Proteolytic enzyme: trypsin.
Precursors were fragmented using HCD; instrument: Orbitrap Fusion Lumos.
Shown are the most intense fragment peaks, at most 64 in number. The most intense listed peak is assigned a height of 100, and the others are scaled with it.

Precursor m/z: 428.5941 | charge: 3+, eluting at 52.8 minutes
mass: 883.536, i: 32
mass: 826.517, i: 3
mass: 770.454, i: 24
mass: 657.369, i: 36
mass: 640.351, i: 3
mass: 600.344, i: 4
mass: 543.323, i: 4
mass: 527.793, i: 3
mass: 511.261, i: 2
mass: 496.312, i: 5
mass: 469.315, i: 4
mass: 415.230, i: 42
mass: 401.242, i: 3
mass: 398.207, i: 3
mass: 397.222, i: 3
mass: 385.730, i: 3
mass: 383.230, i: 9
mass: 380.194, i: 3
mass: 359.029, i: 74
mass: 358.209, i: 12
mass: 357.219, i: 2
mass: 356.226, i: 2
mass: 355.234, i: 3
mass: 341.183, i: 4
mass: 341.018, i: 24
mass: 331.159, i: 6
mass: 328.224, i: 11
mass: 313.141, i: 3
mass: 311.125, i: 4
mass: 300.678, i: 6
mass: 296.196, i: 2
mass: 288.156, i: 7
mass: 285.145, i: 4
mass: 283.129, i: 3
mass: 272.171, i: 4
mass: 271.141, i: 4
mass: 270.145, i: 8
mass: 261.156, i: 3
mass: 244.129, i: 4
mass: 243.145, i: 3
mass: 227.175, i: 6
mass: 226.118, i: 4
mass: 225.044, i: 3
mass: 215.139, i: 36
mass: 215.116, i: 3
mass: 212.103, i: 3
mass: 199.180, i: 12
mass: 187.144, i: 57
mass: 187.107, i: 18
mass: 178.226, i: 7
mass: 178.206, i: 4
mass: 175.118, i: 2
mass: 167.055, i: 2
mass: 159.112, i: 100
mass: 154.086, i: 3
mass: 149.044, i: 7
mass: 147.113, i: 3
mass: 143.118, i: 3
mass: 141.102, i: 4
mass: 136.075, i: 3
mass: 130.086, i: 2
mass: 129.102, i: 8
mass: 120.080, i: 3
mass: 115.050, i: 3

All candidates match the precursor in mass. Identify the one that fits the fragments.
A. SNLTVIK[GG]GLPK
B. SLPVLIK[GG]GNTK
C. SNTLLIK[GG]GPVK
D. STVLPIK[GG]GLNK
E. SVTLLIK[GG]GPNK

Final answer: E, SVTLLIK[GG]GPNK.

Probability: 0.99
What each peak is: 147.113 is y1; 261.156 is y2; 358.209 is y3; 415.230 is y4; 657.369 is y5; 770.454 is y6; 385.730 is y6^2; 883.536 is y7; 187.107 is b2; 288.156 is b3; 401.242 is b4; 129.102 is y1-H2O; 130.086 is y1-NH3; 243.145 is y2-H2O; 244.129 is y2-NH3; 341.183 is y3-NH3; 397.222 is y4-H2O; 398.207 is y4-NH3; 270.145 is b3-H2O; 383.230 is b4-H2O; 496.312 is b5-H2O; 159.112 is a2; 187.144 is internal TL-CO; 199.180 is internal LL-CO; 212.103 is internal PN; 215.139 is internal TL; 227.175 is internal LL; 328.224 is internal TLL; 469.315 is internal LIK[GG]; 511.261 is internal K[GG]GPN